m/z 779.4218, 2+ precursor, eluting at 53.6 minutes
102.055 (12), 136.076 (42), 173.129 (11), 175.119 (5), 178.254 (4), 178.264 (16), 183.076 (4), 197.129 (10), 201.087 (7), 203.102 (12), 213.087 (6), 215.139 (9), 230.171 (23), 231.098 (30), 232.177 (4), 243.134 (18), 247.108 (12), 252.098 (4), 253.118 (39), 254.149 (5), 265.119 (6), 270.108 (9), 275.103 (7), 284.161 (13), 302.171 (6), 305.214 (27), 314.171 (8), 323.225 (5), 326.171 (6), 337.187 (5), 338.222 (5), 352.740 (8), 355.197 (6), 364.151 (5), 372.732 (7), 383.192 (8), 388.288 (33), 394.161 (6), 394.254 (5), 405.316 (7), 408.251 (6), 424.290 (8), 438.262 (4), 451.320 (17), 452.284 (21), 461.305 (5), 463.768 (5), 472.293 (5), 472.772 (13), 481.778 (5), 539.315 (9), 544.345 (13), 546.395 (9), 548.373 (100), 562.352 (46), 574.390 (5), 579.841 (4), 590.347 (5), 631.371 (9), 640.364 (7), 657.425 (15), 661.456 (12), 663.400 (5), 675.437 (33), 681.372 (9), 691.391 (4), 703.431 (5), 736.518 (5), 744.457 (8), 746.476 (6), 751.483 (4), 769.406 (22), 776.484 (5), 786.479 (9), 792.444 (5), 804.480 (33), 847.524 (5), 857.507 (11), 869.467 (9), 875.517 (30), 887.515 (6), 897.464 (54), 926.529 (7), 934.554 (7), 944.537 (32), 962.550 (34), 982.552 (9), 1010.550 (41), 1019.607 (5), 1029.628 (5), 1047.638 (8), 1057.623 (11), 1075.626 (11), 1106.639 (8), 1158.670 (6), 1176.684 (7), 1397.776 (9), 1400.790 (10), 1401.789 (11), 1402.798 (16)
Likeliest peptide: EK(+304.21)LEASITEYA (firm, 99%)
Molecular formula: C63[13C]7H113N13[15N]2O24 | Cleavages seen: 8 of 10 | Source protein: Thioredoxin (Txn, P10639) | Protein positions: 95-105 | Taxon: Mus musculus | Stretches of unproven order: E1-K2, Y10-A11
Fragment annotation: 562.352 -> b2 | 136.076 -> immonium Y | 253.118 -> y2 | 962.550 -> b6 | 675.437 -> b3 | 804.480 -> b4 | 944.537 -> b6-H2O | 875.517 -> b5 | 305.214 -> intact tag | 657.425 -> b3-H2O | 284.161 -> SIT-H2O internal | 472.772 -> b6-H2O^2 | 544.345 -> b2-H2O | 102.055 -> a1 | 1075.626 -> b7 | 1057.623 -> b7-H2O | 857.507 -> b5-H2O | 314.171 -> LEA internal | 1047.638 -> a7 | 1176.684 -> b8 | 934.554 -> a6 | 746.476 -> K(+304.21)LEA internal | 394.161 -> TEY internal | 1158.670 -> b8-H2O | 302.171 -> SIT internal | 776.484 -> a4 | 481.778 -> b6^2 | 847.524 -> a5 | 364.151 -> y3-H2O | 438.262 -> b5^2 | 579.841 -> b8-H2O^2

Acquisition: The sample was sourced from Mus musculus. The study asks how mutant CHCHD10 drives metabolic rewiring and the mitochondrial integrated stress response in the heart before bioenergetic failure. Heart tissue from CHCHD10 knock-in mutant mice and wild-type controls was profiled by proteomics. The sample: material: heart. Enzymatic digestion was performed using trypsin. Fragmentation by HCD; spectra measured on Orbitrap Fusion Lumos.